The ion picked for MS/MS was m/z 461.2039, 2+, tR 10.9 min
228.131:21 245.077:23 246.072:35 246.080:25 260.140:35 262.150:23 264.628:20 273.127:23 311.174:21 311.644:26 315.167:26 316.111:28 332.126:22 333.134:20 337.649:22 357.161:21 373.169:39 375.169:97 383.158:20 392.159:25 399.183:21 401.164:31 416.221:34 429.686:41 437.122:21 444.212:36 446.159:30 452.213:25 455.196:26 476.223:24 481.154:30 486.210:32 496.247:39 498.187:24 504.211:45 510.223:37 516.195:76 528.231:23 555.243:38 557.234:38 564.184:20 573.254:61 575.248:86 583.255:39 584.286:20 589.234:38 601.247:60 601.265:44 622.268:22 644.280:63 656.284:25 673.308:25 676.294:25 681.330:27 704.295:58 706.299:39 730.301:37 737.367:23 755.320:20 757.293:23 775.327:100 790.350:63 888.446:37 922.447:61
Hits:
#1 MKDEAEAQ (prob. 0.99)
Elemental formula: C36H60N10O16S | Calculated mass: 920.3909 Da | Precursor error: +2.5 ppm | Share of listed intensity explained: 29% | Backbone bonds with an ion: 7 of 7 | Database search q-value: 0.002 | Protein: ATP synthase subunit b (atpF, A0A0H3C3F7) | Species: Caulobacter vibrioides | Precursor neutral mass: 920.393 Da | Order not shown by the fragments: none
Peak labels: 260.140 b2; 316.111 internal-DEA; 357.161 b3-H2O; 373.169 internal-KDE; 375.169 b3; 401.164 y4-NH3; 504.211 b4; 557.234 b5-H2O; 575.248 b5; 676.294 a6; 704.295 b6; 775.327 b7; 790.350 y7

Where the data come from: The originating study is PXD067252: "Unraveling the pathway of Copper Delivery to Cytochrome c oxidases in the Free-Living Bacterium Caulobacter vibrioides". This one is from Caulobacter vibrioides NA1000. Recorded for this sample: strain: NA1000; material: whole cells. Proteolysis was carried out with trypsin. The mass spectrometer was timsTOF Pro.